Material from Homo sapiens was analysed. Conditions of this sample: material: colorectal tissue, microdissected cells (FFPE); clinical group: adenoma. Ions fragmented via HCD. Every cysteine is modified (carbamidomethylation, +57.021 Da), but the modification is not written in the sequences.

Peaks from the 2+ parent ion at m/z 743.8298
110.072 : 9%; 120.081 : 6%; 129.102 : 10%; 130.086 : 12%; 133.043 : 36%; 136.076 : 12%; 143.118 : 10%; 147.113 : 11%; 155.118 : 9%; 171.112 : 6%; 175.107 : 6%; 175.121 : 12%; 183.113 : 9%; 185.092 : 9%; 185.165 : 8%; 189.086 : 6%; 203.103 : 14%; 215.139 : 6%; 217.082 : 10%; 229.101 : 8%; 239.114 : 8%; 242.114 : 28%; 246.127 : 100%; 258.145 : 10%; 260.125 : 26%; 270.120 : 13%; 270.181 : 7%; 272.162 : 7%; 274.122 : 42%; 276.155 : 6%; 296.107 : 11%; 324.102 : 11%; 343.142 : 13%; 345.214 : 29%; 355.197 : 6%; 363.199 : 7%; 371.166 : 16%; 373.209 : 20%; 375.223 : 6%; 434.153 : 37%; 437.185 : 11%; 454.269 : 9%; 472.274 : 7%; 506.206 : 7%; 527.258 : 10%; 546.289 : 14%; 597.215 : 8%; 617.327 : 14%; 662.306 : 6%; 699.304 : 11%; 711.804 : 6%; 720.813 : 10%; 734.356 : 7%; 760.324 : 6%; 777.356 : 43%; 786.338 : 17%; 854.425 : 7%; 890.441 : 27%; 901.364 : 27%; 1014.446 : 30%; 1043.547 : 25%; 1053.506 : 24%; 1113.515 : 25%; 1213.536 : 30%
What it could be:
1. CLCYICAGNVEK: very high
Modified residues: only the fixed ones | Elemental formula: C61H99N17O20S3 | Calculated mass: 1485.6414 Da | Error: +2.4 ppm | Source protein: Protein transport protein Sec31A (SEC31A, O94979) | Species: Homo sapiens
Fragment assignments: y1 (147.113), y2 (276.155), y3 (375.223), y5 (546.289), y6 (617.327), y7 (777.356), y8 (890.441), y9 (1053.506), y9++ (527.258), y10 (1213.536), b2 (274.122), b3 (434.153), b4 (597.215), y1-H2O (129.102), y1-NH3 (130.086), y2-H2O (258.145), y7-NH3 (760.324), a1 (133.043), a2 (246.127), CY-CO internal (296.107), CY internal (324.102), LCY internal (437.185), imm(Y) (136.076)